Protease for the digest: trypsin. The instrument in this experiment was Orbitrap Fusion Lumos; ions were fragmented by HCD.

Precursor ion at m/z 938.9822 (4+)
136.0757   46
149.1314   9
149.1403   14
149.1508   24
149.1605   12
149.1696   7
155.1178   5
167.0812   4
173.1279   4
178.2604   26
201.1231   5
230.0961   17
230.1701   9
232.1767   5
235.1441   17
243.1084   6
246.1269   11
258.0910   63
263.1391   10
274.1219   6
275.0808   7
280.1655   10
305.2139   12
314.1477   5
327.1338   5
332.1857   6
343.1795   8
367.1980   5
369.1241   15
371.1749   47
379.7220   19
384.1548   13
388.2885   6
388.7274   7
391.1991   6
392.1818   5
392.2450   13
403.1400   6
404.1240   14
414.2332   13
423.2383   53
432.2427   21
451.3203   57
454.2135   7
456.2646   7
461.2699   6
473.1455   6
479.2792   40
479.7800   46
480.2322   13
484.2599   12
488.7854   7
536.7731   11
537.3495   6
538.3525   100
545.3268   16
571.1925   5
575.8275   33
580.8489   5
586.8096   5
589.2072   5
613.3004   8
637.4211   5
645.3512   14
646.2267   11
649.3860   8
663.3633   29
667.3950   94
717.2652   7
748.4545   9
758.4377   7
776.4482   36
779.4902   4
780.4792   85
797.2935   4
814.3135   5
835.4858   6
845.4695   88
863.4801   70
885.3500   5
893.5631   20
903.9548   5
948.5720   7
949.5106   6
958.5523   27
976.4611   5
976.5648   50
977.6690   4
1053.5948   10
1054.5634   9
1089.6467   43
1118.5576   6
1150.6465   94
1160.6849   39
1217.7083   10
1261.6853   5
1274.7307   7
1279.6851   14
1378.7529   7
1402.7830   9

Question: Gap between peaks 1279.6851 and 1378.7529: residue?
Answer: A residue mass of 99.0684, that of valine (V), matches the observed gap of 99.0678.

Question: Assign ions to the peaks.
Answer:
imm Y 136.0757
int SL-CO 173.1279
int SL 201.1231
int PC[Carbamidomethyl]-CO 230.0961
int YV-CO 235.1441
int GGQ 243.1084
int C[Carbamidomethyl]I-CO 246.1269
int PC[Carbamidomethyl] 258.0910
int YV 263.1391
int C[Carbamidomethyl]I 274.1219
int C[Carbamidomethyl]N 275.0808
tag ion 305.2139
int AGGQ 314.1477
int YY 327.1338
int PC[Carbamidomethyl]I 371.1749
int GYY 384.1548
int YVE 392.1818
b1 392.2450
int QC[Carbamidomethyl]N 403.1400
int C[Carbamidomethyl]NE 404.1240
y1 451.3203
b2-H2O 461.2699
b2 479.2792
int PC[Carbamidomethyl]II 484.2599
y2 538.3525
y7++ 575.8275
int PC[Carbamidomethyl]IIE 613.3004
b4-H2O 645.3512
y3-H2O 649.3860
b4 663.3633
y3 667.3950
a5 748.4545
b5-H2O 758.4377
b5 776.4482
y4 780.4792
a6 835.4858
b6-H2O 845.4695
b6 863.4801
y5 893.5631
a7 948.5720
b7-H2O 958.5523
b7 976.5648
y6 1053.5948
b8 1089.6467
y7 1150.6465
b9 1160.6849
b10 1217.7083
y8-H2O 1261.6853
b11 1274.7307
y8 1279.6851
y9 1378.7529
b12 1402.7830

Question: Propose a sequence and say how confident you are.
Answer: [TMTpro]-SSPSLSILAGGQC[Carbamidomethyl]NESVGYYVEPC[Carbamidomethyl]IIESK[TMTpro]
Estimated probability: 99%

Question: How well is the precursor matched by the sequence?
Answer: Theoretical m/z = 938.9806, thus error = +1.7 ppm.

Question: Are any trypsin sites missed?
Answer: Missed sites: 0.

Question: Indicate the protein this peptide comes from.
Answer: Delta-1-pyrroline-5-carboxylate dehydrogenase, mitochondrial (Aldh4a1, Q8CHT0), residues 408 to 436.